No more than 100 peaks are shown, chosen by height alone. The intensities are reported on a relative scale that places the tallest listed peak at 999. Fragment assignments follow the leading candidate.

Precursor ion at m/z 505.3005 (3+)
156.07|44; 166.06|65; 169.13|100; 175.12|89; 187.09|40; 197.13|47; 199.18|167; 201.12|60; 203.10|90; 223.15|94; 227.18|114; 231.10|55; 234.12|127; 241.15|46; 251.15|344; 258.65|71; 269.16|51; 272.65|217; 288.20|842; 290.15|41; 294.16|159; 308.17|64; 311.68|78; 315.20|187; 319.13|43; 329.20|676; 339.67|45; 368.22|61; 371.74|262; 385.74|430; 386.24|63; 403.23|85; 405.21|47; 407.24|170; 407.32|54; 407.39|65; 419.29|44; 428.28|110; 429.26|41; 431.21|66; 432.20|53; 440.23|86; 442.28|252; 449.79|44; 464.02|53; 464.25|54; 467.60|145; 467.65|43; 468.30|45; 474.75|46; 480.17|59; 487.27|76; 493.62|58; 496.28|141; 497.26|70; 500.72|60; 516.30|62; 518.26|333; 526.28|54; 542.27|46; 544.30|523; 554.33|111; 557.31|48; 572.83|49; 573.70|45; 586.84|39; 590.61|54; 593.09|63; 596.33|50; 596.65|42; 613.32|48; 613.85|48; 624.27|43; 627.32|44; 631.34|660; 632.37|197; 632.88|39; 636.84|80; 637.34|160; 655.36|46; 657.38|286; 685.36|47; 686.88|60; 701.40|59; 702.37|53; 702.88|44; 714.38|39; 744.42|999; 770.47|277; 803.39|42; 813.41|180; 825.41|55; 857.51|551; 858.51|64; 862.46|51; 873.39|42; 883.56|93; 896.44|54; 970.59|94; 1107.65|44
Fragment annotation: 175.12 y1 +R; 288.20 y2 +L; 403.23 y3 +D; 518.26 y4 +D; 631.34 y5 +L; 744.42 y6 +L; 857.51 y7 +L; 429.26 y7 2+; 970.59 y8 +L; 1107.65 y9 +H; 554.33 y9 2+; 632.37 y11 2+ +GV; 467.60 y12 3+ +H; 251.15 b2 +LH; 308.17 b3 +G; 407.24 b4 +V; 544.30 b5 +H; 272.65 b5 2+; 657.38 b6 +L; 329.20 b6 2+; 770.47 b7 +L; 385.74 b7 2+; 883.56 b8 +L; 442.28 b8 2+; 613.85 b11 2+ +LDD; 223.15 a2; 516.30 a5; 199.18 int LL-CO; 227.18 int LL; 294.16 int HGV; 431.21 int HGVH; 386.24 b7 2+ M+1; 632.88 y11 2+ M+1; 858.51 y7 M+1
Candidate peptides:
#1 LHGVHLLLLDDLR (firm)
Modified residues: none; Theoretical neutral mass: 1512.8776 Da; Mass error: +1.3 ppm; Explained intensity: 66%; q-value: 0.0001; Species: Toxoplasma gondii; Order not fixed by the main ion series: none

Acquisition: Sample species: Toxoplasma gondii ME49. Recorded for this sample: extract: streptavidin enrichment of biotinylated proteins, in-gel tryptic digest. The digestion used trypsin.